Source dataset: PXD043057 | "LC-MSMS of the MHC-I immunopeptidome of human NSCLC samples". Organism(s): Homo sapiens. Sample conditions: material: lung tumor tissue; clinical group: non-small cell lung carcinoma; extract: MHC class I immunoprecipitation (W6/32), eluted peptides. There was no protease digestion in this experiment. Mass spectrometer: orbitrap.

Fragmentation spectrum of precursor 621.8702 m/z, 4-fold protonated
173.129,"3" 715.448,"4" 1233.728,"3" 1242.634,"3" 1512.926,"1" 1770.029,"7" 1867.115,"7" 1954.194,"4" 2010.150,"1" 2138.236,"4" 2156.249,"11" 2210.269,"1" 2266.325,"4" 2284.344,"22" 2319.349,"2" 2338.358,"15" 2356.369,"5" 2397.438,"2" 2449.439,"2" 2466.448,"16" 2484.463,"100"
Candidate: SLKSDKKRKLEAKQEPKQSKK (fairly high)
Modified residues: none
Calculated mass: 2483.4548 Da
Error: -1.2 ppm
Explained intensity: 82%
Backbone bonds with an ion: 8 of 20
Protein match: RNA cytidine acetyltransferase (NAT10, Q9H0A0)
Residues: 987-1007
Taxon: Homo sapiens
Measured neutral mass: 2483.452 Da
Order not fixed by the main ion series: S4-D5, K6-K13, Q14-E15, P16-S19
Annotated peaks: 173.129 = a2; 715.448 = y6; 1512.926 = b13; 1770.029 = b15; 1954.194 = y16; 2138.236 = y18-H2O; 2156.249 = y18; 2210.269 = b19; 2266.325 = y19-H2O; 2284.344 = y19; 2338.358 = b20; 2397.438 = y20; 2484.463 = parent